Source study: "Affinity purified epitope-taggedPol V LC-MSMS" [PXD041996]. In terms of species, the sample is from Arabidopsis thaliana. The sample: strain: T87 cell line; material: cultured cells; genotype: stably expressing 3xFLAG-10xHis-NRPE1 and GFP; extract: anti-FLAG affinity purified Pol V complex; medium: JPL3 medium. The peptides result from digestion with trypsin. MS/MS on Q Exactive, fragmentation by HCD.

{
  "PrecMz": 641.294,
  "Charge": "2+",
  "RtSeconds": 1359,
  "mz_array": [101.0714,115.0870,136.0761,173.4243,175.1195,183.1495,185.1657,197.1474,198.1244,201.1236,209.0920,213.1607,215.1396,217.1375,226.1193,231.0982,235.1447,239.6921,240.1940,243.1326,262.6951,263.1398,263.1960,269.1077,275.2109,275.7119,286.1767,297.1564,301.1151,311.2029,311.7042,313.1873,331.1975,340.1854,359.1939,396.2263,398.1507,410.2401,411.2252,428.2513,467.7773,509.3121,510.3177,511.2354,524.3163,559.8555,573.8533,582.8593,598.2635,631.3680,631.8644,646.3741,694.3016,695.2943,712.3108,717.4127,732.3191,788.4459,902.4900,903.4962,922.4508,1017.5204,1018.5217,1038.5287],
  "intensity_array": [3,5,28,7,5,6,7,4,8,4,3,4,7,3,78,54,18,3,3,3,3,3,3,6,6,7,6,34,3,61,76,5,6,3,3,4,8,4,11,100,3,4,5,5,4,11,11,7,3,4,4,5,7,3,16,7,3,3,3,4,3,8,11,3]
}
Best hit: MHELSNPLEPD
Est. probability: 90%
Other candidates: nothing close
Modifications: none
Calculated monoisotopic mass: 1280.5707 Da
Intensity explained: 14%
Bonds covered: 7 of 10
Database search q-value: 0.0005
Observed mass: 1280.573 Da
Order not fixed by the main ion series: M1-H2, P7-L8, P10-D11
Annotated peaks: 231.0982 y2, 269.1077 b2, 398.1507 b3, 511.2354 b4, 598.2635 b5, 712.3108 b6, 922.4508 b8, 694.3016 b6-H2O